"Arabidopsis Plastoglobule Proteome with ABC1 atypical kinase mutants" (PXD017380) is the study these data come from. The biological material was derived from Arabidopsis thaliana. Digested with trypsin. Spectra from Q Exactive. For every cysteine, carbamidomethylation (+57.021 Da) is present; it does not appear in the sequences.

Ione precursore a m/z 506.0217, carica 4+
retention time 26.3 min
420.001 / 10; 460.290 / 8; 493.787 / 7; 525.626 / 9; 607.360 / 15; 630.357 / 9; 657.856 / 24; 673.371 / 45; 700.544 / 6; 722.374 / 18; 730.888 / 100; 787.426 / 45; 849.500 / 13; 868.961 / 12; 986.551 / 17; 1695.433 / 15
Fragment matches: 460.290: y4, 493.787: y8(2+), 607.360: y5, 673.371: y12(2+), 722.374: y13-NH3(2+), 730.888: y13(2+), 787.426: y14(2+), 849.500: y7, 868.961: y15(2+), 986.551: y8
Leading candidate: ANVYLDSSGKHNKFAITR (high, 90%)
Modified residues: none
Formula: C89H141N27O27
Matched intensity: 79%